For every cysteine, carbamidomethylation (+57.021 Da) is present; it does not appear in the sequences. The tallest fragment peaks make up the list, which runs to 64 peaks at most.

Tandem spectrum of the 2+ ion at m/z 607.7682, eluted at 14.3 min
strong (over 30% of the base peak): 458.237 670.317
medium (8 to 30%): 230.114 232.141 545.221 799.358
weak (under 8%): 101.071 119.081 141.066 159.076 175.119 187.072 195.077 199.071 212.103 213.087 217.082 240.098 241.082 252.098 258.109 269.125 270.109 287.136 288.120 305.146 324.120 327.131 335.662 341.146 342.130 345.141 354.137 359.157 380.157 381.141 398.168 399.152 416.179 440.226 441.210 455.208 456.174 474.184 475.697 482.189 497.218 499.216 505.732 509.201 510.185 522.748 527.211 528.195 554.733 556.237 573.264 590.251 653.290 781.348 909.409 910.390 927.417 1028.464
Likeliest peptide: ADTQEPDPEGR, 0.99
Mods: none | Formula: C48H75N15O22 | Theoretical neutral mass: 1213.5211 Da | Precursor mass error: +0.6 ppm | Backbone bonds with an ion: 8 of 10 | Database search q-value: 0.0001 | Protein match: Thylakoid lumenal 29 kDa protein (KIW84_022219, A0A9D4YA34)
Assigned peaks: 101.071: Imm-Q; 159.076: a2+; 175.119: y1+; 187.072: b2+; 199.071: int. DT-H2O; 212.103: int. TQ-H2O; 213.087: int. PD; 217.082: int. DT; 230.114: int. TQ; 232.141: y2+; 240.098: int. QE-H2O; 258.109: int. QE; 270.109: b3-H2O+; 287.136: y5++; 288.120: b3+; 324.120: int. EPD-H2O; 327.131: int. DTQ-H2O; 335.662: y6++; 341.146: int. TQE-H2O; 342.130: int. EPD; 345.141: int. DTQ; 359.157: int. TQE; 398.168: b4-H2O+; 399.152: b4-NH3+; 416.179: b4+; 440.226: y4-H2O+; 441.210: y4-NH3+; 455.208: y8-H2O++; 458.237: y4+; 474.184: int. DTQE; 505.732: y9-H2O++; 527.211: b5-H2O+; 528.195: b5-NH3+; 545.221: b5+; 556.237: y5-NH3+; 573.264: y5+; 653.290: y6-NH3+; 670.317: y6+; 781.348: y7-H2O+; 799.358: y7+; 909.409: y8-H2O+; 910.390: y8-NH3+; 927.417: y8+; 1028.464: y9+

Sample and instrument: Sample source (organism): Lathyrus oleraceus. Conditions of this sample: material: chloroplast membrane fraction; extract: sucrose gradient membrane fraction, in-gel tryptic digest. The digestion used trypsin. The experiment used Orbitrap Eclipse as its mass spectrometer.